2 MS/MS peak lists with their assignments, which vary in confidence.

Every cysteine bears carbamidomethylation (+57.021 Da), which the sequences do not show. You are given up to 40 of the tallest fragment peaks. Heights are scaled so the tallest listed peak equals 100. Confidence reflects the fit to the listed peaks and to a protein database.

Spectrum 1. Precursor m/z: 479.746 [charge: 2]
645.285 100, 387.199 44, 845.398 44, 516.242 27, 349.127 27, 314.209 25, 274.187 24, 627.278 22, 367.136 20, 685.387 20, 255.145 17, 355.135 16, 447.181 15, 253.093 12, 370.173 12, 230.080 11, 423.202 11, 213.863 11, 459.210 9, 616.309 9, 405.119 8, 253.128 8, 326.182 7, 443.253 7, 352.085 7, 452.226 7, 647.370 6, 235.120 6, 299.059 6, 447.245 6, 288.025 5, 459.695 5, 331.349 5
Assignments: 387.20 y3 +PDR, 516.24 y4 +E, 645.29 y5 +E, 845.40 y6 +K[Lactyl], 423.20 y6(2+), 314.21 b2 +LK[Lactyl], 443.25 b3 +E, 370.17 y3-NH3, 627.28 y5-H2O, 459.21 int. K[Lactyl]EE
Candidate peptides:
* LK[Lactyl]EEPDR, moderate, 75%
* something else, very low, 25%

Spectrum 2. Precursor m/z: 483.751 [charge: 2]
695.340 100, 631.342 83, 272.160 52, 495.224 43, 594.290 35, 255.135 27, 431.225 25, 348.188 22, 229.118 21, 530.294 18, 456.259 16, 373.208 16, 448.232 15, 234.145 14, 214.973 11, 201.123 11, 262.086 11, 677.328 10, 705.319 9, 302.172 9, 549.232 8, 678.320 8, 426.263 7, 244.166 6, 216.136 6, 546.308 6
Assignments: 234.15 y2 +SK, 348.19 y3 +N, 495.22 y4 +M[Oxidation], 594.29 y5 +V, 695.34 y6 +T, 448.23 y7(2+) +K[Lactyl], 272.16 b2 +AK[Lactyl], 373.21 b3 +T, 216.14 y2-H2O, 431.23 y4-CH4SO, 530.29 y5-CH4SO, 631.34 y6-CH4SO, 677.33 y6-H2O, 255.14 b2-NH3, 244.17 a2, 201.12 int. TV, 262.09 int. M[Oxidation]N, 302.17 int. K[Lactyl]T
Candidate peptides:
* AK[Lactyl]TVM[Oxidation]NSK, high, 90%

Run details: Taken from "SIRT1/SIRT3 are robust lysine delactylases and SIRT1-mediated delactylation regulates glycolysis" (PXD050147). Taxonomy: Homo sapiens. Protein digestion was performed with trypsin. Instrument used: Q Exactive HF. Fragmentation used: HCD.